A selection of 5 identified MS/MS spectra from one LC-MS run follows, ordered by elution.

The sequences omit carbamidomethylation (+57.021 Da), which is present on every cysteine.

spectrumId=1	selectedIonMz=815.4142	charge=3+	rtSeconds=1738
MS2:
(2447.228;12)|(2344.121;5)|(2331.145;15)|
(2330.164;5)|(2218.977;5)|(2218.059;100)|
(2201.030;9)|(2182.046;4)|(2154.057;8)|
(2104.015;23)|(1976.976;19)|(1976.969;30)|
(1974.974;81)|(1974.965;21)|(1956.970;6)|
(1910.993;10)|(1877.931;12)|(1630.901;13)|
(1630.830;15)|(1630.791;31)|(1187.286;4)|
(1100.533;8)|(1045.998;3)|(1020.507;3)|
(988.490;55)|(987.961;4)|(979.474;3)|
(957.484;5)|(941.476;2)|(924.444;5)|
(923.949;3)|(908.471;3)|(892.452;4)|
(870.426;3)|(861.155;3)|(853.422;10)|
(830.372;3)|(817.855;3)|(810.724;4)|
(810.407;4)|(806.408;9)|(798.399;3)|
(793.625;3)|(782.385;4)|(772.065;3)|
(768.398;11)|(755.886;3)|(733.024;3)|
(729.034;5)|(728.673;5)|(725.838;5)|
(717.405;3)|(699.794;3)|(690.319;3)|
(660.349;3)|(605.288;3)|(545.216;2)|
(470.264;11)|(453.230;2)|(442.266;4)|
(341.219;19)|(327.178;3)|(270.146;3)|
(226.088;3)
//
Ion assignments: 270.146 PTA internal; 341.219 b3; 442.266 a4; 453.230 b4-NH3; 470.264 b4; 690.319 y11^2; 725.838 y12^2; 782.385 y13^2; 853.422 y15^2; 979.474 y18-NH3^2; 1100.533 y20-H2O^2; 1877.931 y17; 1956.970 y18-H2O; 1974.974 y18; 2104.015 y19; 2154.057 y20-CH4SO; 2201.030 y20-NH3; 2218.059 y20; 2331.145 y21
First choice: IINEPTAAALAYGM(ox)DKNHKDQK, probability 90%
Calculated monoisotopic mass: 2443.2166 Da
Intensity explained: 49%
Cleavages seen: 9 of 21
Protein match: Chaperone protein DnaK (dnaK, A0A3M7LBM4)
Residues whose order the peaks leave open: T6-A7, Y12-K22

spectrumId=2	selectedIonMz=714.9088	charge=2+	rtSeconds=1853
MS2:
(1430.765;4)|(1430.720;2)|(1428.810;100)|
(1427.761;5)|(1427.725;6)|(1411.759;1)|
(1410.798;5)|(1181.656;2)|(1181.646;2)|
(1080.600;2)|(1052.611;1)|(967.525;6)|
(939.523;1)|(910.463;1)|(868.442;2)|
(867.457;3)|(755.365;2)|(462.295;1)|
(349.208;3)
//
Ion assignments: 349.208 y3; 462.295 y4; 755.365 b7; 868.442 b8; 939.523 a9; 967.525 b9; 1052.611 a10; 1080.600 b10; 1181.656 b11; 1428.810 prec
First choice: SGVPREEIVLTTK, probability 90%
Calculated monoisotopic mass: 1427.7984 Da
Intensity explained: 81%
Cleavages seen: 5 of 12
Residues whose order the peaks leave open: S1-E7, T12-K13

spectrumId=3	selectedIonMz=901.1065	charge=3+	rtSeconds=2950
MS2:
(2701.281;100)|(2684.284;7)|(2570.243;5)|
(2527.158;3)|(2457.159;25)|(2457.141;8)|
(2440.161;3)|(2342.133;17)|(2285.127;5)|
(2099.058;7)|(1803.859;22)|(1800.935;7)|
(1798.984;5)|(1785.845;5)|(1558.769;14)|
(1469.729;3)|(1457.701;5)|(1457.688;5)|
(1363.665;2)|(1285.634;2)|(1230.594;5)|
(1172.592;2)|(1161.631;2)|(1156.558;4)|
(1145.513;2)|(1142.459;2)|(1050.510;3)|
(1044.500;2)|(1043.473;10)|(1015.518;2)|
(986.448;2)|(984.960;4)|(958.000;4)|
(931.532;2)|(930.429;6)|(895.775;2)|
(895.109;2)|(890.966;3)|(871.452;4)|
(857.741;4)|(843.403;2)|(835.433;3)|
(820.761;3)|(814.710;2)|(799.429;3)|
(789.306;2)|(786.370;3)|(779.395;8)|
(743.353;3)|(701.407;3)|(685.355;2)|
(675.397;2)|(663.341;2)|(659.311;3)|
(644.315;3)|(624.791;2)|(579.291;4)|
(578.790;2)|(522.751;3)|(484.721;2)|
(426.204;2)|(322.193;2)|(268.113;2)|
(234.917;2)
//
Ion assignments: 322.193 y2; 484.721 y8-H2O^2; 578.790 y10^2; 644.315 y11^2; 663.341 y5; 789.306 b8; 835.433 y15^2; 890.966 y16-NH3^2; 895.109 prec-H2O^3; 986.448 y8; 1043.473 y9; 1145.513 b11; 1156.558 y10; 1285.634 y24^2; 1457.701 y13; 2099.058 y19; 2285.127 y21; 2342.133 y22; 2440.161 y23-NH3; 2457.159 y23; 2527.158 b24; 2570.243 y24; 2701.281 prec
First choice: MIDGGEADDKIVAVMIGDHAFGHFR, probability 99%
Calculated monoisotopic mass: 2700.2788 Da
Intensity explained: 56%
Cleavages seen: 16 of 24
Residues whose order the peaks leave open: G5-E6, A7-D8, D9-K10, A13-V14, D18-A20, F21-H23

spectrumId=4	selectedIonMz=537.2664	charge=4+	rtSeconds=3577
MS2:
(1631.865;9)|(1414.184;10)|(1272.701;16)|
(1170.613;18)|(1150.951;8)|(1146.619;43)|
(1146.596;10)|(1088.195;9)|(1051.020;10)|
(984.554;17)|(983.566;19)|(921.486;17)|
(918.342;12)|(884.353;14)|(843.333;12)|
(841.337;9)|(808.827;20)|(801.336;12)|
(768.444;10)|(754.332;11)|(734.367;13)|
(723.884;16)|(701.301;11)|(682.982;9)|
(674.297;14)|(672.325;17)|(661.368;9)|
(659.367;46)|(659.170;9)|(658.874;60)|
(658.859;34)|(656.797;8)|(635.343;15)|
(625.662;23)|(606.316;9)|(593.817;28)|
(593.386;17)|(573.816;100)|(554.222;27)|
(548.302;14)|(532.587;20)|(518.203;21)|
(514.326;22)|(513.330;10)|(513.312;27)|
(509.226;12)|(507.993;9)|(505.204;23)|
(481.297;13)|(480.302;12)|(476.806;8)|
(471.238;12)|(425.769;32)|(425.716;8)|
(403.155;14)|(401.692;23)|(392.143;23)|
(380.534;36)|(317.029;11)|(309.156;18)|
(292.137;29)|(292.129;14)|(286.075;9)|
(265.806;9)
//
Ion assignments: 292.129 b3; 392.143 DFE internal; 425.769 y7-H2O^2; 513.312 y4; 554.222 b5; 573.816 y9^2; 658.859 y11^2; 659.367 y11^2 iso1; 701.301 b6; 983.566 y8; 1146.619 y9
First choice: SFGFDFEGIYDEIITHKK, probability 90%
Calculated monoisotopic mass: 2145.0419 Da
Intensity explained: 32%
Cleavages seen: 7 of 17
Residues whose order the peaks leave open: S1-G3, F4-D5, G8-I9, D11-I14, T15-K18

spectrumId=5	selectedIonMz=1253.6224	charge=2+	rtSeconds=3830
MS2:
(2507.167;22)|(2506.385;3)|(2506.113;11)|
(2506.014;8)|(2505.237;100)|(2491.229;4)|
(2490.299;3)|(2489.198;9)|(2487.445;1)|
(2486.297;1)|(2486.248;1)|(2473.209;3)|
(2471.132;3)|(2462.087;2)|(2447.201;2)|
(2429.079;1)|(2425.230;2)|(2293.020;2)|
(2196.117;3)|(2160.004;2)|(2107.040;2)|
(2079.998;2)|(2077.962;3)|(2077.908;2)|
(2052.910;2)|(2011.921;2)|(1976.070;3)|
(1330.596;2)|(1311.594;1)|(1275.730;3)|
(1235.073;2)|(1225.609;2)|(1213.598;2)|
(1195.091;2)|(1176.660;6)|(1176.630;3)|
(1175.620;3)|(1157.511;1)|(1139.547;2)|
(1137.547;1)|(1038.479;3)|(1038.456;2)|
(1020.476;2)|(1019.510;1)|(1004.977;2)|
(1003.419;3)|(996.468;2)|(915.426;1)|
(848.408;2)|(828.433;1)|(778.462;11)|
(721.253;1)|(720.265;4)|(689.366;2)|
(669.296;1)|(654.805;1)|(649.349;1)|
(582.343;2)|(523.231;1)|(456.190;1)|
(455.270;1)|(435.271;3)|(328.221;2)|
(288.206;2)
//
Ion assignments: 288.206 y2; 435.271 y3; 582.343 y4; 669.296 b5; 778.462 y6; 1003.419 b8; 1176.660 y10; 1275.730 y11; 1330.596 b11; 2196.117 y19
First choice: FYTEQGNYDLVGNNLPVFFIR, probability 90%
Calculated monoisotopic mass: 2505.2329 Da
Intensity explained: 12%
Cleavages seen: 9 of 20
Residues whose order the peaks leave open: F1-Y2, T3-Q5, G6-Y8, D9-L10, G12-L15, P16-V17, I20-R21

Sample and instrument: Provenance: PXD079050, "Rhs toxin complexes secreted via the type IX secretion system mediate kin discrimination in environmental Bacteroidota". The sample analysed here came from Chryseobacterium nematophagum. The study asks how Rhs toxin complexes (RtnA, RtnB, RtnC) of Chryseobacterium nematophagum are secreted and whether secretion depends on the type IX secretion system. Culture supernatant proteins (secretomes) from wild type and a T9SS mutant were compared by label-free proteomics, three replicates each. Recorded for this sample: material: culture supernatant (secreted proteins); genotype: wild type; time: overnight culture; extract: TCA precipitation. Proteolysis was carried out with trypsin. The experiment used timsTOF HT as its mass spectrometer.